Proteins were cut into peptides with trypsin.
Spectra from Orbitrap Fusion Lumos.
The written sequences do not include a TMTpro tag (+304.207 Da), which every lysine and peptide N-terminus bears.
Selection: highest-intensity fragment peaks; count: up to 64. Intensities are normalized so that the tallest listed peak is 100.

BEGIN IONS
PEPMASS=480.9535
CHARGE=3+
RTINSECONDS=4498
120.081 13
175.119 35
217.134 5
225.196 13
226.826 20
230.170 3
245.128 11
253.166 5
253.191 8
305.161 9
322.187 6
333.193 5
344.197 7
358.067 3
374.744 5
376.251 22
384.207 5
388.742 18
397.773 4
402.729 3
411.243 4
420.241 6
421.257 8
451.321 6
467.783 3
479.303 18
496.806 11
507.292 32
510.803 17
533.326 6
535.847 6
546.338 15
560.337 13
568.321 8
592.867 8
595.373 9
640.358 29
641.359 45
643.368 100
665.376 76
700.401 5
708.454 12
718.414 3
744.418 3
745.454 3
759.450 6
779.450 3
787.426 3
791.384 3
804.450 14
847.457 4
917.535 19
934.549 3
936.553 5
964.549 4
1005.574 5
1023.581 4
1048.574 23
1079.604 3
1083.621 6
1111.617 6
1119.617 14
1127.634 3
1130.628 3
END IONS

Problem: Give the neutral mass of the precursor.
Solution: In daltons, 1439.839, from (m/z − 1.00728) × 3.

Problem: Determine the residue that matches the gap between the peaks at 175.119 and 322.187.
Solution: Spacing 147.068 -> phenylalanine (F), residue mass 147.068.

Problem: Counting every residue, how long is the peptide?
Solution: A total of 9 residues.

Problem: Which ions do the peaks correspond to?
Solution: y1 +R = 175.119, y2 +F = 322.187, y3 +V = 421.257, y4 +F = 568.321, y5 +P = 665.376, y5 2+ = 333.193, y6 2+ +R = 411.243, y7 2+ +L = 467.783, b1 +A = 376.251, b2 +M = 507.292, b4 2+ +LR = 388.742, b6 2+ +PF = 510.803, b7 2+ +V = 560.337, y2-NH3 = 305.161, y6-NH3 = 804.450, y6-NH3 2+ = 402.729, y7-NH3 = 917.535, y8-NH3 = 1048.574, b4-NH3 = 759.450, int. PF-CO = 217.134, int. PF = 245.128, int. PFV = 344.197, imm. F = 120.081

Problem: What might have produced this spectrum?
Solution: AMLRPFVFR
Estimated confidence: 99%
Runners-up: -

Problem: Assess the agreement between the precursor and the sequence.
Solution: Taking 480.9538 as the calculated m/z, the error equals -0.6 ppm.

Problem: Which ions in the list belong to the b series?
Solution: b1, b2, b4, b6 and b7.